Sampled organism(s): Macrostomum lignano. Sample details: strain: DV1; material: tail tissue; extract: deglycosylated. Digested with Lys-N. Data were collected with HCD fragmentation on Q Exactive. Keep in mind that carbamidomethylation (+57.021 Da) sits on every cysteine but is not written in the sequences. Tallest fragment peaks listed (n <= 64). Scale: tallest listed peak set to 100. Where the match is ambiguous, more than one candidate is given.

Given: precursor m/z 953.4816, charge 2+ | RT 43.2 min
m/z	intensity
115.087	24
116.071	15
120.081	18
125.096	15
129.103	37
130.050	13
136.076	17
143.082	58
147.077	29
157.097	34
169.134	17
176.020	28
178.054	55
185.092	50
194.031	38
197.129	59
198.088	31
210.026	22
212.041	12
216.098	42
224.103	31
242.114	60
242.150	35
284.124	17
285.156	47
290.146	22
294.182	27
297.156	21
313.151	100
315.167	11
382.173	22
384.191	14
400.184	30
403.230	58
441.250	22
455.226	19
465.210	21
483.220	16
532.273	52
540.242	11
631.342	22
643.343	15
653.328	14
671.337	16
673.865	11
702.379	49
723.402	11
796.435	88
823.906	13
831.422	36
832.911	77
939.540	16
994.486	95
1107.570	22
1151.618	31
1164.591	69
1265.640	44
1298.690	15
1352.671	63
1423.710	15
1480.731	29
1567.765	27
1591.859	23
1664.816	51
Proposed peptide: AAVPSGASTGIYEAVELRD
Probability correct: 99%
Other contenders: n/a
Elemental formula: C82H132N22O30 | Monoisotopic mass: 1904.9480 Da | Bond coverage: 16 of 18 | Neutral mass: 1904.949 Da
Peak identities:
115.087	24	a2
116.071	15	?
120.081	18	?
125.096	15	?
129.103	37	?
130.050	13	?
136.076	17	immonium Y
143.082	58	b2
147.077	29	?
157.097	34	internal PS-CO
169.134	17	internal VP-CO
176.020	28	?
178.054	55	?
185.092	50	internal PS
194.031	38	?
197.129	59	internal VP
198.088	31	internal SGA-H2O
210.026	22	?
212.041	12	?
216.098	42	internal SGA
224.103	31	internal PSG-H2O
242.114	60	internal PSG
242.150	35	b3
284.124	17	?
285.156	47	?
290.146	22	y2
294.182	27	?
297.156	21	?
313.151	100	internal PSGA
315.167	11	?
382.173	22	?
384.191	14	?
400.184	30	internal PSGAS
403.230	58	y3
441.250	22	?
455.226	19	?
465.210	21	?
483.220	16	?
532.273	52	y4
540.242	11	?
631.342	22	y5
643.343	15	?
653.328	14	?
671.337	16	?
673.865	11	?
702.379	49	y6
723.402	11	?
796.435	88	?
823.906	13	y16-H2O(2+)
831.422	36	y7
832.911	77	y16(2+)
939.540	16	?
994.486	95	y8
1107.570	22	y9
1151.618	31	?
1164.591	69	y10
1265.640	44	y11
1298.690	15	?
1352.671	63	y12
1423.710	15	y13
1480.731	29	y14
1567.765	27	y15
1591.859	23	?
1664.816	51	y16